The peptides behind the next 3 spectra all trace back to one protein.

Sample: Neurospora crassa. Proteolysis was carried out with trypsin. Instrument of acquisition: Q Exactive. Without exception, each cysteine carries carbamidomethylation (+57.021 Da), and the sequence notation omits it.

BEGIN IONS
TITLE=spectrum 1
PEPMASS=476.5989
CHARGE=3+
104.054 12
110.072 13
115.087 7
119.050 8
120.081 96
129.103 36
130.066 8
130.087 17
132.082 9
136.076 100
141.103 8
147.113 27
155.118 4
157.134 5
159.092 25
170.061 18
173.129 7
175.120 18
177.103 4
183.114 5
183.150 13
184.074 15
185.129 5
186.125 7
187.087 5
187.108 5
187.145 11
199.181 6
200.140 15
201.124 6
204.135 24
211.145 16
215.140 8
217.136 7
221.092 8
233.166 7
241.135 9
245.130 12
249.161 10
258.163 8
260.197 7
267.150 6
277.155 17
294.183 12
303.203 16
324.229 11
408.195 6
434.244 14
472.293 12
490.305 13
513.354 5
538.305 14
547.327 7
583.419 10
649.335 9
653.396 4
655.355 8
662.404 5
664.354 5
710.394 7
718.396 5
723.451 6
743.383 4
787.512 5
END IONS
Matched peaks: 104.054 is immonium M, 120.081 is immonium F, 129.103 is y1-H2O, 130.087 is y1-NH3, 136.076 is immonium Y, 147.113 is y1, 186.125 is b3-H2O++, 187.108 is y2-NH3, 204.135 is y2, 217.136 is LM-CO internal, 245.130 is LM internal, 249.161 is YL-CO internal, 277.155 is YL internal, 294.183 is b5++, 303.203 is y3, 408.195 is MYL internal, 434.244 is y4, 472.293 is b4-H2O, 490.305 is b4, 547.327 is y5, 710.394 is y6, 718.396 is b6
Candidate: KLFTPMYLMVGK (99%)

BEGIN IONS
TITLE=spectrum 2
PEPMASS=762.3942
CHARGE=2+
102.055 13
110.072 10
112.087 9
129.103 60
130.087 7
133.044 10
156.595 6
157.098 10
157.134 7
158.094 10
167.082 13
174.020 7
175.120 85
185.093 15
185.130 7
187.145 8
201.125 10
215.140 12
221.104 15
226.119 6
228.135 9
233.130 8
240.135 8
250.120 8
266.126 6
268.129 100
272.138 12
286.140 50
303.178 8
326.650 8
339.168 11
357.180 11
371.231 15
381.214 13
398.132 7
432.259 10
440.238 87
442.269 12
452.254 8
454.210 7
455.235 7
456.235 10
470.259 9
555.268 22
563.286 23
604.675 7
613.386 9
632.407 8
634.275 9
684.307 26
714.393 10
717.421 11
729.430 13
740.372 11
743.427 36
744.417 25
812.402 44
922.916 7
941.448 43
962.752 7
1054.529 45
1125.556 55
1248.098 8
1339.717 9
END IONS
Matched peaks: 102.055 is immonium E, 110.072 is immonium H, 112.087 is immonium R-NH3, 157.098 is a2, 157.134 is IA-CO internal, 158.094 is y1-NH3, 167.082 is b2-H2O, 175.120 is y1, 185.093 is b2, 185.130 is IA internal, 187.145 is TI-CO internal, 215.140 is TI internal, 266.126 is HQ internal, 268.129 is b3-H2O, 286.140 is b3, 303.178 is y2, 371.231 is LEK internal, 381.214 is b4-H2O, 440.238 is y3, 442.269 is a5, 452.254 is b5-H2O, 470.259 is b5, 555.268 is y4, 563.286 is y9++, 684.307 is y5, 812.402 is y6, 941.448 is y7, 1054.529 is y8, 1125.556 is y9, 1339.717 is y11
Candidate: PSTIALEKEDHQR (99%)

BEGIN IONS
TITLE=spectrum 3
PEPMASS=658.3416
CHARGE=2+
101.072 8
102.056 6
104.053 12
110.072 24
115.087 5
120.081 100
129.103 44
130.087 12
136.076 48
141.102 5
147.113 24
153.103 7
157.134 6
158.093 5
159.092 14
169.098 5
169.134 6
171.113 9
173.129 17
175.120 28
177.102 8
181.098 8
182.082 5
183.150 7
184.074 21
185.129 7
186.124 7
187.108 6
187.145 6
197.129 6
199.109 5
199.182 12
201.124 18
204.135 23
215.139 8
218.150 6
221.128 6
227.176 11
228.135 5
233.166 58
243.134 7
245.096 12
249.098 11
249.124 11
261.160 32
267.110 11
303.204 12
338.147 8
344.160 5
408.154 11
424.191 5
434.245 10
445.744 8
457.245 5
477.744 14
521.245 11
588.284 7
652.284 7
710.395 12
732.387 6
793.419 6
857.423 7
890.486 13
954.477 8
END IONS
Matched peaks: 104.053 is immonium M, 120.081 is immonium F, 129.103 is y1-H2O, 130.087 is y1-NH3, 136.076 is immonium Y, 147.113 is y1, 171.113 is TP-CO internal, 181.098 is TP-H2O internal, 186.124 is y2-H2O, 187.108 is y2-NH3, 199.109 is TP internal, 204.135 is y2, 221.128 is FT-CO internal, 233.166 is a2, 245.096 is PM[Oxidation] internal, 249.124 is FT internal, 261.160 is b2, 303.204 is y3, 424.191 is M[Oxidation]YL internal, 434.245 is y4, 445.744 is y8-CH4SO++, 477.744 is y8++, 521.245 is PM[Oxidation]YL internal, 588.284 is b5-H2O, 652.284 is PM[Oxidation]YLM internal, 710.395 is y6, 857.423 is y7, 890.486 is y8-CH4SO, 954.477 is y8
Candidate: LFTPM[Oxidation]YLMVGK (99%)

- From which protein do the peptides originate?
  Sterol 24-C-methyltransferase erg-4 (erg-4, Q9P3R1).

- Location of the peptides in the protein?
  PSTIALEKEDHQR (2-14), KLFTPMYLMVGK (364-375), LFTPMYLMVGK (365-375).

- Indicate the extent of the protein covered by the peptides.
  covered=25; length=379 residues; coverage=7%